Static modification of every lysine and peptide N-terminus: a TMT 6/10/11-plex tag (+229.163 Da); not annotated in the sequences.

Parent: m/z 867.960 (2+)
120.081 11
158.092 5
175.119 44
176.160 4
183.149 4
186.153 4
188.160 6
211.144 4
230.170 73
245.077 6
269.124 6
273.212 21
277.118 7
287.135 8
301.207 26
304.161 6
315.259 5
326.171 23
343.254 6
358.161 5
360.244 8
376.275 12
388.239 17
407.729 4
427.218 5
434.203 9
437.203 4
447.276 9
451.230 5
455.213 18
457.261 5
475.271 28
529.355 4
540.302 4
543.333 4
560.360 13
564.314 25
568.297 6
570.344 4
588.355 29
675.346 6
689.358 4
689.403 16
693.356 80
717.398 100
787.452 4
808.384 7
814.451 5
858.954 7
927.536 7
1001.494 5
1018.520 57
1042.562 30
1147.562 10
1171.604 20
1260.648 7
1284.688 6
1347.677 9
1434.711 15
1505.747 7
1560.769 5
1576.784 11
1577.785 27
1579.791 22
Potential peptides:
- ASSLEPLDELFER - very high, 99%
Formula: C74[13C]4H124N17[15N]O26
Matched intensity: 85%
Bonds covered: 12 of 12
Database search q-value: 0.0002
Precursor neutral mass: 1733.905 Da
Order taken from the database: none
Labelled peaks: 175.119 = y1+; 304.161 = y2+; 451.230 = y3+; 564.314 = y4+; 693.356 = y5+; 808.384 = y6+; 1018.520 = y8+; 1147.562 = y9+; 1260.648 = y10+; 1347.677 = y11+; 1434.711 = y12+; 301.207 = b1+; 388.239 = b2+; 475.271 = b3+; 588.355 = b4+; 717.398 = b5+; 814.451 = b6+; 927.536 = b7+; 1042.562 = b8+; 1171.604 = b9+; 1284.688 = b10+; 158.092 = y1-NH3+; 287.135 = y2-NH3+; 434.203 = y3-NH3+; 675.346 = y5-H2O+; 1001.494 = y8-NH3+; 457.261 = b3-H2O+; 570.344 = b4-H2O+; 273.212 = a1+; 360.244 = a2+; 447.276 = a3+; 560.360 = a4+; 689.403 = a5+; 858.954 = precursor-H2O++; 183.149 = internal-PL-CO; 211.144 = internal-PL; 245.077 = internal-DE; 277.118 = internal-FE; 326.171 = internal-PLD; 358.161 = internal-LDE; 427.218 = internal-SLEP; 455.213 = internal-EPLD; 568.297 = internal-PLDEL; 120.081 = immonium F; 230.170 = cleaved tag

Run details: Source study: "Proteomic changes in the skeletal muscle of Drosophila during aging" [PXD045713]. Organism: Drosophila melanogaster. Experimental condition: run type: fraction series; strain: w1118; material: thorax (skeletal muscle), male; mixed conditions: age 1 week and 8 weeks; fraction: 11. enzyme=trypsin. Instrument: Orbitrap Fusion, HCD.